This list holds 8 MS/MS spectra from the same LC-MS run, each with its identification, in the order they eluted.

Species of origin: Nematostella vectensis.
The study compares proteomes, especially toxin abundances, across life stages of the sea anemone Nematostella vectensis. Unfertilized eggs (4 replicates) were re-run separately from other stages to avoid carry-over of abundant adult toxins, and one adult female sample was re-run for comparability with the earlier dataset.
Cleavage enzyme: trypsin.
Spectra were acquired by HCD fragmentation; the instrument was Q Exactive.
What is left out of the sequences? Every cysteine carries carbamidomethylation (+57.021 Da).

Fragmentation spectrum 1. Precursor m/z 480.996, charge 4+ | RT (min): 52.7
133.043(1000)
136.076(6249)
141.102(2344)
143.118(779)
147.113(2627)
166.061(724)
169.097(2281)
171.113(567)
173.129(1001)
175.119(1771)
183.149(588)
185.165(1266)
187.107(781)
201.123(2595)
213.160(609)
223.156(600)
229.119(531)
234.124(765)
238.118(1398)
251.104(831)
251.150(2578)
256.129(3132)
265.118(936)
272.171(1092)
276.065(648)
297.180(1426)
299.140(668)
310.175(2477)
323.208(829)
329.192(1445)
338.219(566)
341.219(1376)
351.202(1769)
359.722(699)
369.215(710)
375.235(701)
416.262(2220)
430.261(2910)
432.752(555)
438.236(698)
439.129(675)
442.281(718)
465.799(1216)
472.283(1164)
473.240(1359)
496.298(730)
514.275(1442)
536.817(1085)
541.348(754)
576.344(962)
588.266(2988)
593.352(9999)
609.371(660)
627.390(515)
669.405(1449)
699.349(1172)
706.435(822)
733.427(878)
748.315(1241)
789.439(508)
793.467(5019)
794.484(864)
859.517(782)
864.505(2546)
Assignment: LHNKPIGVVNTCDYYK
ID confidence: 90%
Calculated mass: 1919.9564 Da; Share of listed intensity explained: 26%
Annotation:
133.043(1000) "imm. C(cam)"
136.076(6249) "imm. Y"
141.102(2344) "?"
143.118(779) "?"
147.113(2627) "y1"
166.061(724) "?"
169.097(2281) "?"
171.113(567) "?"
173.129(1001) "?"
175.119(1771) "?"
183.149(588) "?"
185.165(1266) "?"
187.107(781) "?"
201.123(2595) "?"
213.160(609) "?"
223.156(600) "a2"
229.119(531) "?"
234.124(765) "?"
238.118(1398) "?"
251.104(831) "?"
251.150(2578) "b2"
256.129(3132) "?"
265.118(936) "?"
272.171(1092) "?"
276.065(648) "?"
297.180(1426) "?"
299.140(668) "?"
310.175(2477) "y2"
323.208(829) "?"
329.192(1445) "?"
338.219(566) "?"
341.219(1376) "?"
351.202(1769) "?"
359.722(699) "?"
369.215(710) "?"
375.235(701) "?"
416.262(2220) "?"
430.261(2910) "b8(2+)"
432.752(555) "?"
438.236(698) "?"
439.129(675) "int CDY"
442.281(718) "?"
465.799(1216) "?"
472.283(1164) "?"
473.240(1359) "y3"
496.298(730) "?"
514.275(1442) "?"
536.817(1085) "b10(2+)"
541.348(754) "?"
576.344(962) "?"
588.266(2988) "y4"
593.352(9999) "?"
609.371(660) "?"
627.390(515) "?"
669.405(1449) "?"
699.349(1172) "?"
706.435(822) "?"
733.427(878) "?"
748.315(1241) "?"
789.439(508) "?"
793.467(5019) "?"
794.484(864) "?"
859.517(782) "b8"
864.505(2546) "?"

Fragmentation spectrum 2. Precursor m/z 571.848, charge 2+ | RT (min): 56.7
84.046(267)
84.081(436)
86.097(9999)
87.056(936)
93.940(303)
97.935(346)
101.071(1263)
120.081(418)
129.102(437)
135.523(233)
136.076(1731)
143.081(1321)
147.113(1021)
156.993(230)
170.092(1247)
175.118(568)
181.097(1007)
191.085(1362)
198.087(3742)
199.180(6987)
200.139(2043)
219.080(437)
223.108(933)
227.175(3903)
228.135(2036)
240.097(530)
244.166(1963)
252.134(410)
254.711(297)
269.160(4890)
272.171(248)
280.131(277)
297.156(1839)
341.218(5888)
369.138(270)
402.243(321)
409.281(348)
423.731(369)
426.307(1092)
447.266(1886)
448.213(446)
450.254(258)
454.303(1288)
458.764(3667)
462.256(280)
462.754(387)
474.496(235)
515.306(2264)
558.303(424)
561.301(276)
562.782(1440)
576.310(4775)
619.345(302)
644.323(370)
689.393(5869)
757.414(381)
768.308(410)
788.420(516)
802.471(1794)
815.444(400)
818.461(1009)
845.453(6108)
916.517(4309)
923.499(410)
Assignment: ILNLIESGRK
ID confidence: 99%
Calculated mass: 1141.6819 Da; Share of listed intensity explained: 61%; Source protein: Aldehyde dehydrogenase domain-containing protein (NEMVEDRAFT_v1g179476, A7RLS5)
Annotation:
84.046(267) "imm. E-H2O"
84.081(436) "imm. K-NH3"
86.097(9999) "imm. L/I"
87.056(936) "imm. N"
93.940(303) "?"
97.935(346) "?"
101.071(1263) "?"
120.081(418) "?"
129.102(437) "y1-H2O"
135.523(233) "?"
136.076(1731) "?"
143.081(1321) "?"
147.113(1021) "y1"
156.993(230) "?"
170.092(1247) "?"
175.118(568) "?"
181.097(1007) "?"
191.085(1362) "?"
198.087(3742) "?"
199.180(6987) "a2"
200.139(2043) "int LN-CO"
219.080(437) "?"
223.108(933) "?"
227.175(3903) "b2"
228.135(2036) "int LN"
240.097(530) "?"
244.166(1963) "?"
252.134(410) "?"
254.711(297) "?"
269.160(4890) "?"
272.171(248) "?"
280.131(277) "?"
297.156(1839) "?"
341.218(5888) "b3"
369.138(270) "?"
402.243(321) "?"
409.281(348) "?"
423.731(369) "?"
426.307(1092) "a4"
447.266(1886) "y4"
448.213(446) "?"
450.254(258) "y8-NH3(2+)"
454.303(1288) "b4"
458.764(3667) "y8(2+)"
462.256(280) "?"
462.754(387) "?"
474.496(235) "?"
515.306(2264) "y9(2+)"
558.303(424) "y5-H2O"
561.301(276) "?"
562.782(1440) "?"
576.310(4775) "y5"
619.345(302) "?"
644.323(370) "?"
689.393(5869) "y6"
757.414(381) "?"
768.308(410) "?"
788.420(516) "?"
802.471(1794) "y7"
815.444(400) "?"
818.461(1009) "?"
845.453(6108) "?"
916.517(4309) "y8"
923.499(410) "?"

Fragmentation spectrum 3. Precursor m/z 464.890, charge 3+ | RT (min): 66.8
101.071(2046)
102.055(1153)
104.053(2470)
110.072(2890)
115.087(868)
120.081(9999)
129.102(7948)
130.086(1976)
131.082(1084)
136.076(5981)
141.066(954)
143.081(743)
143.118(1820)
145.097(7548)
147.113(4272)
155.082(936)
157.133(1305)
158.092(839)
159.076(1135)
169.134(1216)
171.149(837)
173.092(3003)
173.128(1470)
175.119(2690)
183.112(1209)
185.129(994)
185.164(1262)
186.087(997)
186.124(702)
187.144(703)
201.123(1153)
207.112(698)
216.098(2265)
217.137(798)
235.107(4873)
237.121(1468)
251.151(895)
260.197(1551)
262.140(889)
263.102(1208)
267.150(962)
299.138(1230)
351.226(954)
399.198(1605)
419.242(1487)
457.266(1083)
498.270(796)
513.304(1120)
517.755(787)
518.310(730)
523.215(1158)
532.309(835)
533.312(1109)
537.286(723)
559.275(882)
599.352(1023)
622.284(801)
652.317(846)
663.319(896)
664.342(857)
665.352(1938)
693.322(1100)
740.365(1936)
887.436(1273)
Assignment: TAADFFNQVHDK
ID confidence: 99%
Calculated mass: 1391.6470 Da; Share of listed intensity explained: 42%; Source protein: Uncharacterized protein (NEMVEDRAFT_v1g199535, A7RN10)
Annotation:
101.071(2046) "imm. Q"
102.055(1153) "?"
104.053(2470) "?"
110.072(2890) "imm. H"
115.087(868) "?"
120.081(9999) "imm. F"
129.102(7948) "y1-H2O"
130.086(1976) "y1-NH3"
131.082(1084) "?"
136.076(5981) "?"
141.066(954) "?"
143.081(743) "?"
143.118(1820) "?"
145.097(7548) "a2"
147.113(4272) "y1"
155.082(936) "b2-H2O"
157.133(1305) "?"
158.092(839) "?"
159.076(1135) "?"
169.134(1216) "?"
171.149(837) "?"
173.092(3003) "b2"
173.128(1470) "?"
175.119(2690) "?"
183.112(1209) "?"
185.129(994) "?"
185.164(1262) "?"
186.087(997) "?"
186.124(702) "?"
187.144(703) "?"
201.123(1153) "?"
207.112(698) "?"
216.098(2265) "?"
217.137(798) "?"
235.107(4873) "?"
237.121(1468) "?"
251.151(895) "?"
260.197(1551) "?"
262.140(889) "y2"
263.102(1208) "?"
267.150(962) "?"
299.138(1230) "?"
351.226(954) "?"
399.198(1605) "y3"
419.242(1487) "?"
457.266(1083) "?"
498.270(796) "y4"
513.304(1120) "?"
517.755(787) "y8(2+)"
518.310(730) "?"
523.215(1158) "?"
532.309(835) "?"
533.312(1109) "?"
537.286(723) "?"
559.275(882) "?"
599.352(1023) "?"
622.284(801) "?"
652.317(846) "?"
663.319(896) "?"
664.342(857) "?"
665.352(1938) "?"
693.322(1100) "?"
740.365(1936) "y6"
887.436(1273) "y7"

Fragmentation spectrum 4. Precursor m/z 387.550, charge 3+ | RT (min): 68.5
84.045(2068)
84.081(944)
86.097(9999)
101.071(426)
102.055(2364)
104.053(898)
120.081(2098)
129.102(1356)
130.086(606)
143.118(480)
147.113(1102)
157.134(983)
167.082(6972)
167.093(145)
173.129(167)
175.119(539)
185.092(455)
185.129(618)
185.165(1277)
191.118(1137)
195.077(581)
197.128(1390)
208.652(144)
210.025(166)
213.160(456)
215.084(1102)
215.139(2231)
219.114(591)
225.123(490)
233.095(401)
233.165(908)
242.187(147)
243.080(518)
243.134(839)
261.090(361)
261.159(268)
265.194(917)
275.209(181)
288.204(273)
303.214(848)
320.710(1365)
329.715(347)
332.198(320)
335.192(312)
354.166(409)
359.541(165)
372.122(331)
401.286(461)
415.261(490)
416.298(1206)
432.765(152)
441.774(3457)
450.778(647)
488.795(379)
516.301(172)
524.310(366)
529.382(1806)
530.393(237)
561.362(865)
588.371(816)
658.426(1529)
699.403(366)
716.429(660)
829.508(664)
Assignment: EMELELIRK
ID confidence: 99%
Calculated mass: 1159.6271 Da; Share of listed intensity explained: 57%; Source protein: Dipeptidyl peptidase 2 (NEMVEDRAFT_v1g84126, A7RK54)
Annotation:
84.045(2068) "imm. E-H2O"
84.081(944) "imm. K-NH3"
86.097(9999) "imm. L/I"
101.071(426) "?"
102.055(2364) "a1"
104.053(898) "imm. M"
120.081(2098) "?"
129.102(1356) "y1-H2O"
130.086(606) "y1-NH3"
143.118(480) "?"
147.113(1102) "y1"
157.134(983) "?"
167.082(6972) "?"
167.093(145) "?"
173.129(167) "?"
175.119(539) "?"
185.092(455) "?"
185.129(618) "?"
185.165(1277) "?"
191.118(1137) "?"
195.077(581) "?"
197.128(1390) "?"
208.652(144) "y3(2+)"
210.025(166) "?"
213.160(456) "?"
215.084(1102) "?"
215.139(2231) "int EL-CO"
219.114(591) "?"
225.123(490) "int EL-H2O"
233.095(401) "a2"
233.165(908) "?"
242.187(147) "?"
243.080(518) "b2-H2O"
243.134(839) "int EL"
261.090(361) "b2"
261.159(268) "?"
265.194(917) "y4(2+)"
275.209(181) "?"
288.204(273) "?"
303.214(848) "y2"
320.710(1365) "y5-H2O(2+)"
329.715(347) "y5(2+)"
332.198(320) "?"
335.192(312) "?"
354.166(409) "?"
359.541(165) "?"
372.122(331) "b3-H2O"
401.286(461) "?"
415.261(490) "?"
416.298(1206) "y3"
432.765(152) "?"
441.774(3457) "y7-H2O(2+)"
450.778(647) "y7(2+)"
488.795(379) "?"
516.301(172) "y8(2+)"
524.310(366) "?"
529.382(1806) "y4"
530.393(237) "?"
561.362(865) "?"
588.371(816) "?"
658.426(1529) "y5"
699.403(366) "?"
716.429(660) "?"
829.508(664) "?"

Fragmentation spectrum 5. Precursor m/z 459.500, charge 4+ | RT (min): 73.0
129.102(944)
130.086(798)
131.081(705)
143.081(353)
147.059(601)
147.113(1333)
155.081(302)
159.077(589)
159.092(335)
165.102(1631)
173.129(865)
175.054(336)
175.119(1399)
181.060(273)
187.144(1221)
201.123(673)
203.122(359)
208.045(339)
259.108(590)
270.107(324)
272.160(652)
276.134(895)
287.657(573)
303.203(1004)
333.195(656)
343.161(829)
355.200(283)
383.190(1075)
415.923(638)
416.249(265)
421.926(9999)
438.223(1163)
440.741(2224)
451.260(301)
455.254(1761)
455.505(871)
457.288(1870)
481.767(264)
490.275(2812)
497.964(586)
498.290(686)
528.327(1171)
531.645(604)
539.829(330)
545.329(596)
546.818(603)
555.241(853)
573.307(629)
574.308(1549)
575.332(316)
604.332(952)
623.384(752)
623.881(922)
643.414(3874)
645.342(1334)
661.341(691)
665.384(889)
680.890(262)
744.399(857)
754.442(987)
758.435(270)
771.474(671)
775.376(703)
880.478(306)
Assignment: EASILNDIVSQHAPGKR
ID confidence: 99%
Calculated mass: 1833.9697 Da; Share of listed intensity explained: 25%; Source protein: Heparanase (NEMVEDRAFT_v1g132247, A7SUG9)
Annotation:
129.102(944) "?"
130.086(798) "?"
131.081(705) "?"
143.081(353) "?"
147.059(601) "?"
147.113(1333) "?"
155.081(302) "?"
159.077(589) "?"
159.092(335) "?"
165.102(1631) "?"
173.129(865) "?"
175.054(336) "?"
175.119(1399) "y1"
181.060(273) "?"
187.144(1221) "?"
201.123(673) "?"
203.122(359) "?"
208.045(339) "?"
259.108(590) "?"
270.107(324) "b3-H2O"
272.160(652) "int ASI"
276.134(895) "?"
287.657(573) "?"
303.203(1004) "?"
333.195(656) "y6(2+)"
343.161(829) "int LND"
355.200(283) "?"
383.190(1075) "b4-H2O"
415.923(638) "?"
416.249(265) "?"
421.926(9999) "?"
438.223(1163) "?"
440.741(2224) "y8(2+)"
451.260(301) "?"
455.254(1761) "?"
455.505(871) "?"
457.288(1870) "y4"
481.767(264) "?"
490.275(2812) "y9(2+)"
497.964(586) "?"
498.290(686) "?"
528.327(1171) "y5"
531.645(604) "?"
539.829(330) "?"
545.329(596) "?"
546.818(603) "y10(2+)"
555.241(853) "?"
573.307(629) "?"
574.308(1549) "?"
575.332(316) "?"
604.332(952) "y11(2+)"
623.384(752) "?"
623.881(922) "?"
643.414(3874) "?"
645.342(1334) "?"
661.341(691) "?"
665.384(889) "y6"
680.890(262) "?"
744.399(857) "?"
754.442(987) "?"
758.435(270) "?"
771.474(671) "?"
775.376(703) "?"
880.478(306) "y8"

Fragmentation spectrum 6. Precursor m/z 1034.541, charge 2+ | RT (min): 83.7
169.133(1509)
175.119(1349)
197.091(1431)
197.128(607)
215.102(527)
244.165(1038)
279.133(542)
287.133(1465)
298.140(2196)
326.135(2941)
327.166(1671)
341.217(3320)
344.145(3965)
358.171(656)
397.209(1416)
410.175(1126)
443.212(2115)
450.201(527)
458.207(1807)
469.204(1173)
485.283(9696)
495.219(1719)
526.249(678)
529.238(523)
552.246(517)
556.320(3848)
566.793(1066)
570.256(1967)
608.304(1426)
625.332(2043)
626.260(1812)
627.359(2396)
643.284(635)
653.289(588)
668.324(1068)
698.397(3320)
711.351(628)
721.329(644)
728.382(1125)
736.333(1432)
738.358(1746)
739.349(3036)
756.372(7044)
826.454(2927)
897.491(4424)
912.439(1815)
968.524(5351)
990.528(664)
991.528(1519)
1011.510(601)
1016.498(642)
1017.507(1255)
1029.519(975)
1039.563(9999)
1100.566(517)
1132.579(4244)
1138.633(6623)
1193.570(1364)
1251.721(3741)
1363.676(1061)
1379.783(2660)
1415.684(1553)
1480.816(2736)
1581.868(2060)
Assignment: EATGQTTQLVAAAQAAAPVNR
ID confidence: 99%
Calculated mass: 2067.0709 Da; Share of listed intensity explained: 55%; Source protein: Talin (NEMVEDRAFT_v1g159935, A7RL15)
Annotation:
169.133(1509) "int PV-CO"
175.119(1349) "y1"
197.091(1431) "?"
197.128(607) "int PV"
215.102(527) "?"
244.165(1038) "?"
279.133(542) "?"
287.133(1465) "int TGQ"
298.140(2196) "?"
326.135(2941) "?"
327.166(1671) "?"
341.217(3320) "int QLV"
344.145(3965) "?"
358.171(656) "int ATGQ"
397.209(1416) "?"
410.175(1126) "?"
443.212(2115) "?"
450.201(527) "?"
458.207(1807) "?"
469.204(1173) "b5-H2O"
485.283(9696) "y4"
495.219(1719) "?"
526.249(678) "?"
529.238(523) "?"
552.246(517) "?"
556.320(3848) "y5"
566.793(1066) "?"
570.256(1967) "b6-H2O"
608.304(1426) "?"
625.332(2043) "?"
626.260(1812) "?"
627.359(2396) "y6"
643.284(635) "?"
653.289(588) "?"
668.324(1068) "?"
698.397(3320) "y7"
711.351(628) "?"
721.329(644) "?"
728.382(1125) "?"
736.333(1432) "?"
738.358(1746) "?"
739.349(3036) "?"
756.372(7044) "?"
826.454(2927) "y8"
897.491(4424) "y9"
912.439(1815) "b9-H2O"
968.524(5351) "y10"
990.528(664) "?"
991.528(1519) "?"
1011.510(601) "b10-H2O"
1016.498(642) "?"
1017.507(1255) "?"
1029.519(975) "b10"
1039.563(9999) "y11"
1100.566(517) "b11"
1132.579(4244) "?"
1138.633(6623) "y12"
1193.570(1364) "?"
1251.721(3741) "y13"
1363.676(1061) "?"
1379.783(2660) "y14"
1415.684(1553) "?"
1480.816(2736) "y15"
1581.868(2060) "y16"

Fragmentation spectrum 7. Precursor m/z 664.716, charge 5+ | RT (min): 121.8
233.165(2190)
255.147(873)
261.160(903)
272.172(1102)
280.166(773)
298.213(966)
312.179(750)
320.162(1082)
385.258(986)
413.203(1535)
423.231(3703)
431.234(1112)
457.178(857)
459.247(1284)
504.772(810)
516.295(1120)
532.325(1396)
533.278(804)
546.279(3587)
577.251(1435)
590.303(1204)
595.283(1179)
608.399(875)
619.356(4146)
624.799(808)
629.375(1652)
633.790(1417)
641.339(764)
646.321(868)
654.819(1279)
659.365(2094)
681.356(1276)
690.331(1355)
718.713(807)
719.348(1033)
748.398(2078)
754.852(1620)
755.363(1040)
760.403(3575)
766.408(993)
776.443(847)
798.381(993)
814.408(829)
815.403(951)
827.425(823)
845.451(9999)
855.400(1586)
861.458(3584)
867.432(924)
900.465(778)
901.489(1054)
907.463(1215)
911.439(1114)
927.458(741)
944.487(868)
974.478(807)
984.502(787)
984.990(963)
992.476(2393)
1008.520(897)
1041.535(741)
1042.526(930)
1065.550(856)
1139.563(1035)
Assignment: SLPSLDSSQDWHLLESSEENGFTTLSFHR
ID confidence: 90%
Calculated mass: 3318.5429 Da; Share of listed intensity explained: 27%; Source protein: DOMON domain-containing protein (NEMVEDRAFT_v1g93717, A7RU62)
Annotation:
233.165(2190) "?"
255.147(873) "?"
261.160(903) "?"
272.172(1102) "?"
280.166(773) "b3-H2O"
298.213(966) "?"
312.179(750) "y2"
320.162(1082) "?"
385.258(986) "?"
413.203(1535) "int PSLD"
423.231(3703) "?"
431.234(1112) "y7(2+)"
457.178(857) "?"
459.247(1284) "y3"
504.772(810) "y8(2+)"
516.295(1120) "?"
532.325(1396) "?"
533.278(804) "y9(2+)"
546.279(3587) "y4"
577.251(1435) "?"
590.303(1204) "y10(2+)"
595.283(1179) "?"
608.399(875) "?"
619.356(4146) "?"
624.799(808) "?"
629.375(1652) "?"
633.790(1417) "?"
641.339(764) "?"
646.321(868) "?"
654.819(1279) "y11(2+)"
659.365(2094) "y5"
681.356(1276) "?"
690.331(1355) "?"
718.713(807) "?"
719.348(1033) "y12(2+)"
748.398(2078) "?"
754.852(1620) "?"
755.363(1040) "?"
760.403(3575) "y6"
766.408(993) "?"
776.443(847) "?"
798.381(993) "?"
814.408(829) "?"
815.403(951) "?"
827.425(823) "?"
845.451(9999) "?"
855.400(1586) "?"
861.458(3584) "y7"
867.432(924) "?"
900.465(778) "?"
901.489(1054) "?"
907.463(1215) "?"
911.439(1114) "?"
927.458(741) "?"
944.487(868) "?"
974.478(807) "?"
984.502(787) "?"
984.990(963) "?"
992.476(2393) "?"
1008.520(897) "y8"
1041.535(741) "?"
1042.526(930) "?"
1065.550(856) "y9"
1139.563(1035) "?"

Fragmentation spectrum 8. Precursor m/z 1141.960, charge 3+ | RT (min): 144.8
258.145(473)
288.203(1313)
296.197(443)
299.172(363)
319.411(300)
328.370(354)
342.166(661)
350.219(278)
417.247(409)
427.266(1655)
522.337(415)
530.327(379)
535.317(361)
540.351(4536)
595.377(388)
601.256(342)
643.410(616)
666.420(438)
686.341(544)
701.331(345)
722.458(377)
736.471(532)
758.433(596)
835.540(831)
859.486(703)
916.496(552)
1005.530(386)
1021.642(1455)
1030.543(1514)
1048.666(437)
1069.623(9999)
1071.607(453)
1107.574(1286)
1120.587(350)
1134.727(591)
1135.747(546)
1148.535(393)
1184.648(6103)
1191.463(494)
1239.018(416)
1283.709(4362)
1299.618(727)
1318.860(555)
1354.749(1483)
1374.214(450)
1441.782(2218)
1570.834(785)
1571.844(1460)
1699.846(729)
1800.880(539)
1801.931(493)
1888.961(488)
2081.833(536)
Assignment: LANKIPVVSVIAIM[Oxidation]GTTEESAVDPLTDILELR
ID confidence: 99%
Calculated mass: 3422.8582 Da; Share of listed intensity explained: 76%
Annotation:
258.145(473) "int SAV"
288.203(1313) "y2"
296.197(443) "int PVV"
299.172(363) "b3"
319.411(300) "?"
328.370(354) "?"
342.166(661) "?"
350.219(278) "?"
417.247(409) "y3"
427.266(1655) "b4"
522.337(415) "b5-H2O"
530.327(379) "y4"
535.317(361) "y9(2+)"
540.351(4536) "b5"
595.377(388) "int PVVSVI"
601.256(342) "?"
643.410(616) "y5"
666.420(438) "?"
686.341(544) "?"
701.331(345) "?"
722.458(377) "?"
736.471(532) "b7"
758.433(596) "y6"
835.540(831) "b8"
859.486(703) "y7"
916.496(552) "?"
1005.530(386) "?"
1021.642(1455) "b10"
1030.543(1514) "?"
1048.666(437) "?"
1069.623(9999) "y9"
1071.607(453) "?"
1107.574(1286) "?"
1120.587(350) "?"
1134.727(591) "b11"
1135.747(546) "?"
1148.535(393) "?"
1184.648(6103) "y10"
1191.463(494) "?"
1239.018(416) "?"
1283.709(4362) "y11"
1299.618(727) "?"
1318.860(555) "b13"
1354.749(1483) "y12"
1374.214(450) "?"
1441.782(2218) "y13"
1570.834(785) "y14"
1571.844(1460) "y14 isotope"
1699.846(729) "y15"
1800.880(539) "?"
1801.931(493) "?"
1888.961(488) "?"
2081.833(536) "?"